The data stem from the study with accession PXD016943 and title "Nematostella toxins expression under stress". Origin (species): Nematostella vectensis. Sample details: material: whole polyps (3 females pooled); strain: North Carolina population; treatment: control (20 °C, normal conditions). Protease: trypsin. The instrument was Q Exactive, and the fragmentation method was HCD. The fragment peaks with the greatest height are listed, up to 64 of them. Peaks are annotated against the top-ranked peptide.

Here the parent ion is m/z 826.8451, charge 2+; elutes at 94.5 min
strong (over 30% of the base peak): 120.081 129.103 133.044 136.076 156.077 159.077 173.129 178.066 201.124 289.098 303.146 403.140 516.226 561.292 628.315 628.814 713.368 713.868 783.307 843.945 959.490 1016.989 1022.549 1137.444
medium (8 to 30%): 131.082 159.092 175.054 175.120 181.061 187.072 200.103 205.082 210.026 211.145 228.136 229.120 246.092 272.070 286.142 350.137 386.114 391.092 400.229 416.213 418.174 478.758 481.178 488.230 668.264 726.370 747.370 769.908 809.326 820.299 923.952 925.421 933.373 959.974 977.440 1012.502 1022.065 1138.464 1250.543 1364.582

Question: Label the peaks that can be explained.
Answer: 205.082 y2; 561.292 y5; 747.370 y6; 1137.444 y9; 1250.543 y10; 1364.582 y11; 289.098 b2; 403.140 b3; 516.226 b4; 668.264 b10^2; 187.072 y2-18; 272.070 b2-17; 386.114 b3-17; 133.044 a1; 488.230 a4; 286.142 internal DLG; 391.092 internal C[Carbamidomethyl]DD; 159.092 imm(W)

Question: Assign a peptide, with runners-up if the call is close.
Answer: C[Carbamidomethyl]QNIC[Carbamidomethyl]DDWKDLGE (firm, 99%)

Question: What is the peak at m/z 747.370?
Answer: What appears at m/z 747.370 is y6, namely the last 6 residues (WKDLGE), charge 1+.

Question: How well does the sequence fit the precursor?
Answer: The error is +9.1 ppm, given a calculated m/z of 826.8376.